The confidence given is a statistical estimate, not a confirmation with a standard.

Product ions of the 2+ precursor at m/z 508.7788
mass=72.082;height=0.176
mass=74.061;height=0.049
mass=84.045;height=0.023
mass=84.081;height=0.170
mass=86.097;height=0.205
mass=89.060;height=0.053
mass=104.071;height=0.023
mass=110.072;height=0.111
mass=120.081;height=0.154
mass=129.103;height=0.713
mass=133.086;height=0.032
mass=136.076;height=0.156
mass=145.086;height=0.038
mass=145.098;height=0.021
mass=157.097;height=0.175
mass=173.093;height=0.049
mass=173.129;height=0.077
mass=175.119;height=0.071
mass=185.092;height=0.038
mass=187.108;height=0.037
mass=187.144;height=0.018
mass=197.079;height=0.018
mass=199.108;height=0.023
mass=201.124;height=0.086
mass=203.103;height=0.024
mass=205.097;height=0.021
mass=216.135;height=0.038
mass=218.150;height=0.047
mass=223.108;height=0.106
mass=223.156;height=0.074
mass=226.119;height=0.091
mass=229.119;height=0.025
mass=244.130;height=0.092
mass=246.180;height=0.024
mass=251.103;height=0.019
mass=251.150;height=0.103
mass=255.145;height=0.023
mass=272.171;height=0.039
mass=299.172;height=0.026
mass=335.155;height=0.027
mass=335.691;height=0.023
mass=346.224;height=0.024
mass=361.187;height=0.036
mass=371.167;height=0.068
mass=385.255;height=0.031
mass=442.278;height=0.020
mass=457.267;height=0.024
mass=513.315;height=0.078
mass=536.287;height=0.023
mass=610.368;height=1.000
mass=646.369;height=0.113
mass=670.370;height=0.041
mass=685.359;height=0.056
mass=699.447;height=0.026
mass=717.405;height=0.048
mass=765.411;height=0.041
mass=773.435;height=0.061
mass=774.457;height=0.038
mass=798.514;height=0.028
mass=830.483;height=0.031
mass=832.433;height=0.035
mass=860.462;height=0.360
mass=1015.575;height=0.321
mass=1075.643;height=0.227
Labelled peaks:
ion	m/z
y5	610.368
a2	129.103
y7	860.462
immonium L/I	86.097
immonium V	72.082
b2	157.097
immonium Y	136.076
internal SY-28	223.108
b3	244.130
b3-18	226.119
y4	513.315
y1	175.119
y6	773.435
y2	272.171
a3	216.135
internal VS	187.108
y3	385.255
y2-17	255.145
immonium Q-17	84.045
internal SY	251.103
Top hit: GVSYPQLPR (confident)
PTMs: none | Molecular formula: C46H73N13O13 | Monoisotopic mass: 1015.5451 Da | Matched intensity: 58% | Backbone bonds with an ion: 7 of 8 | Protein: E3 ubiquitin-protein ligase TRIM65 (TRIM65, Q6PJ69) | Protein positions: 398-406 | Taxon: Homo sapiens | Neutral mass: 1015.543 Da

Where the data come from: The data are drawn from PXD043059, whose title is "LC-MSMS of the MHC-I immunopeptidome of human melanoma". organism=Homo sapiens. Conditions of this sample: extract: MHC class I immunoprecipitated peptides. Proteolytic digestion was not part of the sample preparation. Spectra were acquired on orbitrap.